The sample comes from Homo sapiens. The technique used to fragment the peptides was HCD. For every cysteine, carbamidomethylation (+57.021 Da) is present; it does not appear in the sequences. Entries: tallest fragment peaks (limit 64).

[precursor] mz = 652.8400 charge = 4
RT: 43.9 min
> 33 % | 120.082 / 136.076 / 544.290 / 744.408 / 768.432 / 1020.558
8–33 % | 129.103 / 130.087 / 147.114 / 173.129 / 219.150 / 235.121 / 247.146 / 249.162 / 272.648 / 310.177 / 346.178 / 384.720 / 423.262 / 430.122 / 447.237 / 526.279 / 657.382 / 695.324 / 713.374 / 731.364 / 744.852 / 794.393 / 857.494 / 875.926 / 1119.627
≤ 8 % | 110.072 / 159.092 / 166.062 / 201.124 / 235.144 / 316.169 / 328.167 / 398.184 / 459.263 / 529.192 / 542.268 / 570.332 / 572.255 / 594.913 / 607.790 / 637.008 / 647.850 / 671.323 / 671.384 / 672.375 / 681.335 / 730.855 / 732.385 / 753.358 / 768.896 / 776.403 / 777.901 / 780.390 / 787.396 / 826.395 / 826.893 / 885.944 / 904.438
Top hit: [+43.0058]-WIERVFGKCGNVVYISIPHYK
Probability correct: 90%
Runners-up: none close
Modifications: carbamylation on the N-terminus
Elemental formula: C122H182N32O30S
Calculated mass: 2607.3420 Da
Error: -4.3 ppm
Share of listed intensity explained: 59%
Bonds covered: 8 of 20
Observed mass: 2607.331 Da
Order not shown by the fragments: W1-V12, S16-I17
Ion assignments:
  147.11 y1
  310.18 y2
  447.24 y3
  544.29 y4
  272.65 y4^2
  744.41 y6
  857.49 y7
  1020.56 y8
  1119.63 y9
  129.10 y1-18
  130.09 y1-17
  526.28 y4-18
  173.13 internal-IS-28
  201.12 internal-IS
  219.15 internal-VF-28
  235.12 internal-PH
  247.15 internal-VF
  398.18 internal-PHY
  110.07 immonium H
  120.08 immonium F
  136.08 immonium Y
  159.09 immonium W